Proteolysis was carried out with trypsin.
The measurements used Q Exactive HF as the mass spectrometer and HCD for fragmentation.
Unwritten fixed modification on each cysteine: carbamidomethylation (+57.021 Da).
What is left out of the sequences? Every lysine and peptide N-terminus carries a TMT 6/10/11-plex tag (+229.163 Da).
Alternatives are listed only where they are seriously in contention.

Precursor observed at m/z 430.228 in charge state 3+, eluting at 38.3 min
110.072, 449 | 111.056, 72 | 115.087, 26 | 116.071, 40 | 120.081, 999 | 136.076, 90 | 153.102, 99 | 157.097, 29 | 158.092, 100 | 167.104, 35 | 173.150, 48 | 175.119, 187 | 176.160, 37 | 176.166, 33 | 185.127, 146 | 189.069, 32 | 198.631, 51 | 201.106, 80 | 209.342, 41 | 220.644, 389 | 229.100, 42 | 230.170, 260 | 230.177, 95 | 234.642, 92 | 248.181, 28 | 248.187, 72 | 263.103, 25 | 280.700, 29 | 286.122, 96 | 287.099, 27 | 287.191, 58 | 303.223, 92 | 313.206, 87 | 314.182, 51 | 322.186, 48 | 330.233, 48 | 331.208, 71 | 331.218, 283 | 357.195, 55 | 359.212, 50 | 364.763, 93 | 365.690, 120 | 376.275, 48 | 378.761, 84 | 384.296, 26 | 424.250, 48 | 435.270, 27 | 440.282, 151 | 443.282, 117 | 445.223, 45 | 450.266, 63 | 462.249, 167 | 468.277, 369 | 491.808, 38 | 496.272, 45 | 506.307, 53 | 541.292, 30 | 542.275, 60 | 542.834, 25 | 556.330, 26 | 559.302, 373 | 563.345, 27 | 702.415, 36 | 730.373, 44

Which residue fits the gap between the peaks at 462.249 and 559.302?
Observed 97.053, residue mass 97.053, matched to proline (P).

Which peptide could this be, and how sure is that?
THFDPMGVR
Reliability: 0.99

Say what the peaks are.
{"y1": 175.119, "y3": 331.208, "y4": 462.249, "y5": 559.302, "b1": 331.218, "b2": 468.277, "b2++": 234.642, "b4": 730.373, "b4++": 365.690, "y1-NH3": 158.092, "y3-NH3": 314.182, "y4-NH3": 445.223, "y5-NH3": 542.275, "b2-H2O": 450.266, "a1": 303.223, "a2": 440.282, "GV internal": 157.097, "MG internal": 189.069, "PM-CO internal": 201.106, "PM internal": 229.100, "FD internal": 263.103, "PMG internal": 286.122, "immonium H": 110.072, "immonium F": 120.081, "whole tag": 230.170}

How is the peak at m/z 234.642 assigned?
You are looking at b2++ at m/z 234.642, which corresponds to the first 2 residues (TH), charge 2+.

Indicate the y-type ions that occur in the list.
y1, y3, y4 and y5.

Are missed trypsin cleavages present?
No missed sites.